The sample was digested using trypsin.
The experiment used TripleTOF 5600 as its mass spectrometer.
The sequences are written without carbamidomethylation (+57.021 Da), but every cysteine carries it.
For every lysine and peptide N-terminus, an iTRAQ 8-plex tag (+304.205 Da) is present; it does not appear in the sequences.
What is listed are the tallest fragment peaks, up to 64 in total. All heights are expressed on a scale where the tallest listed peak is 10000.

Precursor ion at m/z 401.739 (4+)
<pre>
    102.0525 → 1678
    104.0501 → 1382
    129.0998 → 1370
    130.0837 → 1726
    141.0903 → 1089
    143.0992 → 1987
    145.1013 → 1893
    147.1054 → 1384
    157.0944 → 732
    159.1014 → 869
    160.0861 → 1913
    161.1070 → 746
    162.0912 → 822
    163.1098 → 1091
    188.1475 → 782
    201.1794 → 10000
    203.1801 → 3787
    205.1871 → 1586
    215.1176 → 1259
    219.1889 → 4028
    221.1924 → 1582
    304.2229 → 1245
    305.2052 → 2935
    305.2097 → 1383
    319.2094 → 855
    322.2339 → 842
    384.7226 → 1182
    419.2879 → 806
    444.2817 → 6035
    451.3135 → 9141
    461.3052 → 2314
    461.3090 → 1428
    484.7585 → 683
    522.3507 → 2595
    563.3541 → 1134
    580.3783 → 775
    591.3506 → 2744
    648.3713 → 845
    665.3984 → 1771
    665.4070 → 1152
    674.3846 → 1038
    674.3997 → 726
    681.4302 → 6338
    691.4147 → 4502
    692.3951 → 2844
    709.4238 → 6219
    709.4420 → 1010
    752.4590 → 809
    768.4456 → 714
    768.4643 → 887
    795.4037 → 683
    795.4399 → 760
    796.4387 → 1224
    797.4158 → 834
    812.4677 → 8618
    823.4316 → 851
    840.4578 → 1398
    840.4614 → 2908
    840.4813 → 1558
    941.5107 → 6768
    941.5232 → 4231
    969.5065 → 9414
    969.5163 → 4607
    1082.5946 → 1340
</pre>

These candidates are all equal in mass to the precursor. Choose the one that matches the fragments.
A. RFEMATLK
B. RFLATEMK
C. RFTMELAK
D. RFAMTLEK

The answer is C. Matching the b and y ions to the spectrum gives 2 for A, 2 for B, 6 for C and 2 for D.

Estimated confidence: 99%
Peaks accounted for: b5+ 969.5065, y1+ 451.3135, a4+ 812.4677, a5+ 941.5107, a3+ 681.4302, b3+ 709.4238, b3-H2O+ 691.4147, b4+ 840.4614, b3-NH3+ 692.3951, b2-NH3+ 591.3506, y2+ 522.3507, immonium E 102.0525, b1+ 461.3090, intact tag 305.2097, immonium M 104.0501, b6+ 1082.5946, b4-NH3+ 823.4316, a2+ 580.3783